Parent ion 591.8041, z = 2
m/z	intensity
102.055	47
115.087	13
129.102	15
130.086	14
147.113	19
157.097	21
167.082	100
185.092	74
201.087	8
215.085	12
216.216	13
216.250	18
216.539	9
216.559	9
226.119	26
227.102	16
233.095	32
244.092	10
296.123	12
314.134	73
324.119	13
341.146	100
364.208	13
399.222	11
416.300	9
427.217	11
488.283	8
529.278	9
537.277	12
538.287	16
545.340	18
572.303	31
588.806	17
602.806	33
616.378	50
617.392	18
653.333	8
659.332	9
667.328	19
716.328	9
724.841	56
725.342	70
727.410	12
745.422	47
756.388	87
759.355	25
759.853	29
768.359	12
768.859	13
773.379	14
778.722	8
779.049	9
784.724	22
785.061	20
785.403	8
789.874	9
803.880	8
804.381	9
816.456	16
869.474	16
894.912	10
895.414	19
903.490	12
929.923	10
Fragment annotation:
102.055,Imm-E
129.102,y1-H2O
130.086,y1-NH3
147.113,y1
157.097,a2
167.082,b2-H2O
185.092,b2
296.123,b3-H2O
314.134,b3
399.222,a4
427.217,b4
572.303,y5
659.332,y6
756.388,y7
869.474,y8
First choice: SPELPSPQAEK
P(correct): 0.99
Elemental formula: C51H83N13O19; Monoisotopic mass: 1181.5928 Da; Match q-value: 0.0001; Protein match: Mitochondrial disaggregase (Clpb, Q60649); Residues: 633-643; Species: Mus musculus; Precursor neutral mass: 1181.594 Da; Order not fixed by the main ion series: S1-P2, P7-E10

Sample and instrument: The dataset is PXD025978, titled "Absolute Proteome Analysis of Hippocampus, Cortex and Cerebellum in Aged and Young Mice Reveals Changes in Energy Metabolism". Sample from Mus musculus. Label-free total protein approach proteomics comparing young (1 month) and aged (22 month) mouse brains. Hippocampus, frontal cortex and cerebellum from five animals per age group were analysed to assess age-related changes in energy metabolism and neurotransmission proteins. Conditions of this sample: strain: C57BL/10J; extract: SDS lysate, MED FASP LysC and trypsin digest. Protease: trypsin. The instrument was Q Exactive HF, and the fragmentation method was HCD.